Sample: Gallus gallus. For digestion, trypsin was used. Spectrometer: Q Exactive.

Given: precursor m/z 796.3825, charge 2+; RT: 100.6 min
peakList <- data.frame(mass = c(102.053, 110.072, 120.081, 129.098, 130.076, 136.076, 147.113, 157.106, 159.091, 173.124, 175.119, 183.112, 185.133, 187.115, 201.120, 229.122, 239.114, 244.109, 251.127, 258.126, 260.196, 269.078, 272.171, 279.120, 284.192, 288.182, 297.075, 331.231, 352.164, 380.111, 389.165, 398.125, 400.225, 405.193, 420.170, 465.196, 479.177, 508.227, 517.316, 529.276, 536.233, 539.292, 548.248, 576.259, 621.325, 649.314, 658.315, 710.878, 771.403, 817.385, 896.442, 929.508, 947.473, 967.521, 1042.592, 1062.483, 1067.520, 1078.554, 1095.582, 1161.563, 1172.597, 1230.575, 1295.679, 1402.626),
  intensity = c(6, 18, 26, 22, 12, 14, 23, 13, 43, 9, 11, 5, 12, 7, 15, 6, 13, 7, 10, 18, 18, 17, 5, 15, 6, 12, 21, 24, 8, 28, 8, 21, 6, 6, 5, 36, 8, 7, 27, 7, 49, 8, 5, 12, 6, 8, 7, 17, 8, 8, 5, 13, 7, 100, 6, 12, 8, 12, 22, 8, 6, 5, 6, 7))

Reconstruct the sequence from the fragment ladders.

Precursor m/z 796.3825, charge 2+, neutral mass 1590.750 Da.

y series from the C-terminal end, starting value H2O + H+ (19.018):
y1 175.119: +156.101 = R
y2 272.171: +97.052 = P
y3 400.225: +128.054 = Q
y4 529.276: +129.051 = E
y5 658.315: +129.039 = E
y6 771.403: +113.088 = L/I
y8 967.521: +196.118 = a gap consistent with P + V
y9 1095.582: +128.061 = Q
y11 1295.679: +200.097 = a gap consistent with A + E, or L/I + S, or T + V
Final y -> MH+: 296.08 = a gap consistent with C(+45.99) + F

Here is the b series, read from the N-terminus and starting from a proton (1.007):
b2 297.075: +296.068 = a gap consistent with C(+45.99) + F
b3 398.125: +101.050 = T

From b 398.125, y 1095.582 and the neutral mass: 99.06 = V

What the steps support is <gap 296.068>TVQ<gap 196.118>LEEQPR; they leave the rest open. L stands for leucine or isoleucine, which have the same mass.

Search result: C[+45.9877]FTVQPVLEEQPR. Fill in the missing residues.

The gap of 296.068 is C[+45.9877]F, calculated 296.065.
The gap of 196.118 is PV, calculated 196.121.
Peptide mass: 1590.753 Da (calculated).

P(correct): 99%
Peak assignments:
102.053	imm(E)
120.081	imm(F)
175.119	y1
269.078	a2
272.171	y2
297.075	b2
380.111	b3-H2O
398.125	b3
400.225	y3
479.177	b4-H2O
529.276	y4
539.292	y9-H2O(2+)
658.315	y5
771.403	y6
967.521	y8
1078.554	y9-NH3
1095.582	y9
1295.679	y11